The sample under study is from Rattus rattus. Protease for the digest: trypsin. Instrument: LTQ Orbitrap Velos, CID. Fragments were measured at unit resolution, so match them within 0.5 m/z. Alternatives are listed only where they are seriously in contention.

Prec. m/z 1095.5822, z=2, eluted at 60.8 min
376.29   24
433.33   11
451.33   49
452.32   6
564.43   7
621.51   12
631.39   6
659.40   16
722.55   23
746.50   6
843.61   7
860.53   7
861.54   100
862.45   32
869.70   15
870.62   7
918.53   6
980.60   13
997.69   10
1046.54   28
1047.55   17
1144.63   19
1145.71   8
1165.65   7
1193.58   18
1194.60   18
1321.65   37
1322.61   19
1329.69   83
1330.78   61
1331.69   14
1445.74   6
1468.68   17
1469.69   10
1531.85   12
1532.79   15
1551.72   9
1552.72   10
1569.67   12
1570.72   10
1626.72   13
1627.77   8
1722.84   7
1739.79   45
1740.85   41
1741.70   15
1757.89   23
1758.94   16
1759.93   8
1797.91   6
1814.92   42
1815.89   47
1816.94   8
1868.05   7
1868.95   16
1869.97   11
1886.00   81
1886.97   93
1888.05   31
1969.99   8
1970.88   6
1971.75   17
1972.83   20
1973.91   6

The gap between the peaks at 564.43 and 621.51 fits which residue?
The two peaks differ by 57.08; this matches glycine (G), residue mass 57.02.

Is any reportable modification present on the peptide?
Yes. Reportable: an iTRAQ 8-plex tag on the N-terminus and an iTRAQ 8-plex tag on K15.

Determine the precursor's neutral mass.
Result 2189.150 Da; calc: (m/z − 1.00728) × 2.

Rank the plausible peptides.
(itraq8)-AGPESDGQFQFTGIK(itraq8) [very strong]

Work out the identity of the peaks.
b1 376.29, b2 or y1-H2O 433.33, y1 451.33, y1 isotope 452.32, y2 564.43, y3 621.51, a4 631.39, b4 659.40, y4 722.55, b5 746.50, b6-H2O 843.61, b6 861.54, b6 isotope 862.45, y5 869.70, y5 isotope 870.62, b7 918.53, y6-NH3 980.60, y6 997.69, b8 1046.54, b8 isotope 1047.55, y7 1144.63, y7 isotope 1145.71, a9 1165.65, b9 1193.58, b10 1321.65, b10 isotope 1322.61, y9 1329.69, y9 isotope 1330.78, b11 1468.68, b11 isotope 1469.69, y11 1531.85, b12-H2O 1551.72, b12 1569.67, b12 isotope 1570.72, b13 1626.72, b13 isotope 1627.77, b14-NH3 1722.84, b14 1739.79, b14 isotope 1740.85, y13 1757.89, y13 isotope 1758.94, y14-NH3 1797.91, y14 1814.92, y14 isotope 1815.89

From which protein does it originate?
ATP synthase F(0) complex subunit k, mitochondrial (Atp5mk, Q9JJW3, Rattus norvegicus), residues 2 to 16; number of other genes with the same peptide: 2.

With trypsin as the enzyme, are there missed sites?
Zero.

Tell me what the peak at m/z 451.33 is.
The ion observed at m/z 451.33 is y1. It represents the last residue (K), charge 1+.

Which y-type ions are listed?
y1, y2, y3, y4, y5, y6, y7, y9, y11, y13 and y14.